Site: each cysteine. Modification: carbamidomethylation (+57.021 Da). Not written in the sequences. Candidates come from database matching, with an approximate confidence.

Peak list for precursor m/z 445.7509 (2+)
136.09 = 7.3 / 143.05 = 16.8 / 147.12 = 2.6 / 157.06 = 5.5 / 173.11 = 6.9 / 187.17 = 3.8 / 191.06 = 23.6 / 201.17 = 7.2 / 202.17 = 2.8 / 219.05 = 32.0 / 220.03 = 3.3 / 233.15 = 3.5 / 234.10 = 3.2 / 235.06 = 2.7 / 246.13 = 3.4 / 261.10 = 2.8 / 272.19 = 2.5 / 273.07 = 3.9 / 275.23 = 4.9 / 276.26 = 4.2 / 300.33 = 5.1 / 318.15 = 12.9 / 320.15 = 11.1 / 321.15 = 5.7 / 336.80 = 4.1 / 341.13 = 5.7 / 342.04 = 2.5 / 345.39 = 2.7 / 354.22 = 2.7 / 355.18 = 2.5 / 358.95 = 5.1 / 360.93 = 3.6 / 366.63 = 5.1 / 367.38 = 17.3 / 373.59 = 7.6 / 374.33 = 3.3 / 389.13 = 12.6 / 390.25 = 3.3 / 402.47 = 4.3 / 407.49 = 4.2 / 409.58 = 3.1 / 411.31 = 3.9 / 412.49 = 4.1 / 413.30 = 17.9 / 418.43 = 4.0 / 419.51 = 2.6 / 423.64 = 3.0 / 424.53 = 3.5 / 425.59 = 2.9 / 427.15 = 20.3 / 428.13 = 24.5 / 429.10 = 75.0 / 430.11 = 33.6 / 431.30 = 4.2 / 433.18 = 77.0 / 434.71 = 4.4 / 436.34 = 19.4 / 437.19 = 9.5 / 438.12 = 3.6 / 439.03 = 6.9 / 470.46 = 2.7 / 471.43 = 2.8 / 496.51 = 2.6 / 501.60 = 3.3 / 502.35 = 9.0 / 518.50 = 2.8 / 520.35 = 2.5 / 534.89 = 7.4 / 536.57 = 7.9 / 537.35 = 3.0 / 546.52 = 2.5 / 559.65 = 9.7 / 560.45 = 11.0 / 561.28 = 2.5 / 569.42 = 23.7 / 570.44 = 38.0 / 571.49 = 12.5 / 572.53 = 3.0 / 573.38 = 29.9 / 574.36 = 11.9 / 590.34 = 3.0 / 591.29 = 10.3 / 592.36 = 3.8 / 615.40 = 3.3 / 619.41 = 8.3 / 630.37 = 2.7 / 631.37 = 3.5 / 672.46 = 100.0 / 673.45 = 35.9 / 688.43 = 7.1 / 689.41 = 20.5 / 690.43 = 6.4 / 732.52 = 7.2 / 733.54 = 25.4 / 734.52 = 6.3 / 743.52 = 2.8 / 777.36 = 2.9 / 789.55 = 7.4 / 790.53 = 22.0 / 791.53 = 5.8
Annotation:
mz,ion
147.12,y1
502.35,y4
573.38,y5
672.46,y6
219.05,b2
318.15,b3
615.40,b6
191.06,a2
389.13,b4 or y3
574.36,y5+i
673.45,y6+i
Peptide: SMVALLEK
Chance of being right: 99%
Other contenders: nothing close
Mass error: -7.9 ppm
Bonds covered: 5 of 7
Protein match: Large ribosomal subunit protein uL4c (CHLRE_11g479500v5, Q84U22)
Location: 164-171
Precursor neutral mass: 889.487 Da

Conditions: The sample is from Chlamydomonas reinhardtii. The sample: run type: fraction series; strain: UTEX 2337 (cell wall-less); material: whole cells; extract: nuclear extract (CelLytic PN kit); method: size exclusion fractionation (BioSep-SEC-s4000), Orbitrap Fusion; fraction: 34. Proteolysis: trypsin. Expect fragment mass errors of up to 0.5 m/z.